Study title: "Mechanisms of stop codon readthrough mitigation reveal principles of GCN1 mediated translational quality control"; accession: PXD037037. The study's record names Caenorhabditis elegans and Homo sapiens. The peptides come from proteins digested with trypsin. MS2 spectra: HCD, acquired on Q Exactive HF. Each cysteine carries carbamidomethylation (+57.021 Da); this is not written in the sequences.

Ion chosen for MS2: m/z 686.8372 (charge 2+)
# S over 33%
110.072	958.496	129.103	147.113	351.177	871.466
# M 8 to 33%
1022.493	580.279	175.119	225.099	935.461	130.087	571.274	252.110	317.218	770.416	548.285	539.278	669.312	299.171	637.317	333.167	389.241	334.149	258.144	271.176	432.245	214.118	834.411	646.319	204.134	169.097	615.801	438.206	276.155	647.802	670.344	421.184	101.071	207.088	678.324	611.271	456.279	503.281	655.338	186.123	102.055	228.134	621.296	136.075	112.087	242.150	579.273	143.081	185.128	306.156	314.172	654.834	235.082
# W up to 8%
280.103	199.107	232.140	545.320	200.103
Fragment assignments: 102.055 imm. E, 110.072 imm. H, 112.087 imm. R-NH3, 175.119 y1, 186.123 a2, 214.118 b2, 232.140 y2, 333.167 b3-H2O, 334.149 b3-NH3, 351.177 b3, 421.184 b4-NH3, 438.206 b4, 571.274 b11 2+, 580.279 y11 2+, 621.296 y5, 654.834 p-CH4SO 2+, 655.338 p-CH4SO 2+ isotope, 678.324 p-NH3 2+, 770.416 y8-CH4SO, 834.411 y8, 871.466 y9-CH4SO, 935.461 y9, 958.496 y10-CH4SO, 1022.493 y10
Proposed peptide: VNHSTGGVEM(+15.99)LGR (99%)
Molecular formula: C55H93N19O20S
Calculated mass: 1371.6565 Da
Error: +2.4 ppm
Intensity explained: 48%
Bond coverage: 7 of 12
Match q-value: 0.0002
Precursor neutral mass: 1371.660 Da